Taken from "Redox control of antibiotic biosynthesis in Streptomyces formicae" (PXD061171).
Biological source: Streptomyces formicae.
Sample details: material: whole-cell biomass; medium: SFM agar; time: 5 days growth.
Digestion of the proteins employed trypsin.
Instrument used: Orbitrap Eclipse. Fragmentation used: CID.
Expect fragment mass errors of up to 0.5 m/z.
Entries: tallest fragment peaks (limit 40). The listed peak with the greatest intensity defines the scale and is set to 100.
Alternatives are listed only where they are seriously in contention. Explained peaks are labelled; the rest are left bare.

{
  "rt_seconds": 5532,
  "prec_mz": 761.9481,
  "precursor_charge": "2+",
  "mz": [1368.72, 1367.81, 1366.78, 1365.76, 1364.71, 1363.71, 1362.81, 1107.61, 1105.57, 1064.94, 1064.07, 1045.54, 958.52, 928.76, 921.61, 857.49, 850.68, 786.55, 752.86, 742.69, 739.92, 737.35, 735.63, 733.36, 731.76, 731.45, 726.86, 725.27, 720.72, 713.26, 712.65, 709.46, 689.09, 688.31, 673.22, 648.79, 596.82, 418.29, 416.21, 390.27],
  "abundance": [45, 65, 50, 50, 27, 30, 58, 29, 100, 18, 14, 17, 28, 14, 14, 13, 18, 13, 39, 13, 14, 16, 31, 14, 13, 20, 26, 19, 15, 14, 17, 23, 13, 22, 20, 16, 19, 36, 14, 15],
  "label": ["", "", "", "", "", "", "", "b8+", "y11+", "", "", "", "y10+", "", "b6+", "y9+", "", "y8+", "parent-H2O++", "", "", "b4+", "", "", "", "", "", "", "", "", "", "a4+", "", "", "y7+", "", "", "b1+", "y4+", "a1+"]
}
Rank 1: [+304.2071]-IFTALAGEVAAR
Est. probability: 99%
Molecular formula: C63[13C]7H116N16[15N]2O19 | Calculated monoisotopic mass: 1521.8840 Da | Precursor mass error: -1.5 ppm | Explained intensity: 35% | Cleavages seen: 7 of 11 | Taxon: Streptomyces formicae | Observed mass: 1521.882 Da | Order not shown by the fragments: G7-E8, V9-R12